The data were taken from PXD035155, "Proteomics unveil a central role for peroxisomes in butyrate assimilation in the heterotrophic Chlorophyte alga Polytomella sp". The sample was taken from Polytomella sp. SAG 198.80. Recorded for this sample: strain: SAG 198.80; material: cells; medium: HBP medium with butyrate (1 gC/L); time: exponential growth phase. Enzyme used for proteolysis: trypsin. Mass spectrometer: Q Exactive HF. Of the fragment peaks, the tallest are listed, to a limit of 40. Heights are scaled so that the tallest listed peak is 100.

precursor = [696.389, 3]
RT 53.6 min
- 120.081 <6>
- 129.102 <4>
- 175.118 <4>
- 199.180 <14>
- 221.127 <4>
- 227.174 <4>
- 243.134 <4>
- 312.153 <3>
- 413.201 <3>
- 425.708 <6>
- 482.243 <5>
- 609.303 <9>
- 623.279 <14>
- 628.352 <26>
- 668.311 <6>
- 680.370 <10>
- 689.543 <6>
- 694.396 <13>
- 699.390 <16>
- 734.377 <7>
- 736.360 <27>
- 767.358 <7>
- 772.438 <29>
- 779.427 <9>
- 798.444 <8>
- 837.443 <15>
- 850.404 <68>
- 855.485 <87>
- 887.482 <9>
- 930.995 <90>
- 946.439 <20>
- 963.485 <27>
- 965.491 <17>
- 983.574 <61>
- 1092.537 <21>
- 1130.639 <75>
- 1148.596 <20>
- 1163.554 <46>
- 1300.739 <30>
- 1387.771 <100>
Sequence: IISTEGVSGLFKGVAPLWGR [very high]
Modified residues: none
Elemental formula: C97H155N25O26
Intensity explained: 61%
Order not fixed by the main ion series: T4-E5, G6-V7, G9-L10, G13-V14, P16-G19
Annotated peaks: F immonium (120.08); y1 (175.12); a2 (199.18); b2 (227.17); y5 (628.35); y13^2 (694.40); y6 (699.39); y15^2 (772.44); y8 (855.49); y17^2 (887.48); y18^2 (931.00); y9 (983.57); y10 (1130.64); y12 (1300.74); y13 (1387.77)